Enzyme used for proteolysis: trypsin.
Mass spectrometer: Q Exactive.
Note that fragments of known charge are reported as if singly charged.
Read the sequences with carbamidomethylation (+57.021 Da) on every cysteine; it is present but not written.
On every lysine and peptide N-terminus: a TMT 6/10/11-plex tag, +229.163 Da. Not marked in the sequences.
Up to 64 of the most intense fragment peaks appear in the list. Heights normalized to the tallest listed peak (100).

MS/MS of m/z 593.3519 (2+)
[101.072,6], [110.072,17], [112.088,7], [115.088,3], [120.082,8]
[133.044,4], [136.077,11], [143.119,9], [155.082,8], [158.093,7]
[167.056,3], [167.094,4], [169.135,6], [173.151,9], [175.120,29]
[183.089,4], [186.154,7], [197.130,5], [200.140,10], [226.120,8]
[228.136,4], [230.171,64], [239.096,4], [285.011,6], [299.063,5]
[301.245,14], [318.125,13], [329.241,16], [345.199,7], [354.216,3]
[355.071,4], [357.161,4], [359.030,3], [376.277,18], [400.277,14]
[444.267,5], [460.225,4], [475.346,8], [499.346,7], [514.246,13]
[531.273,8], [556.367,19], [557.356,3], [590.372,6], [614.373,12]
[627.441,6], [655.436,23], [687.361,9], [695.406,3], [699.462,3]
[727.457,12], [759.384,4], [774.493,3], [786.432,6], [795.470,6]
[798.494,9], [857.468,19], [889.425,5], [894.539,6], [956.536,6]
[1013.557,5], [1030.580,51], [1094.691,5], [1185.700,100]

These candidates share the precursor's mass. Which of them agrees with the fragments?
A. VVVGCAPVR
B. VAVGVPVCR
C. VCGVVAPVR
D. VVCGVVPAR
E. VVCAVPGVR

VAVGVPVCR, listed as B. Matches among the b and y ions: 3 for A, 10 for B, 3 for C, 3 for D and 3 for E.

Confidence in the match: 99%
Fragment assignments: 112.088 imm. R-NH3 | 133.044 imm. C(cam) | 158.093 y1-NH3 | 175.120 y1 | 228.136 int AVG | 230.171 intact tag | 301.245 a1 | 318.125 y2-NH3 | 329.241 b1 | 357.161 int PVC | 400.277 b2 | 499.346 b3 | 514.246 y4-NH3 | 531.273 y4 | 556.367 b4 | 627.441 a5 | 655.436 b5 | 687.361 y6 | 786.432 y7 | 857.468 y8 | 1185.700 prec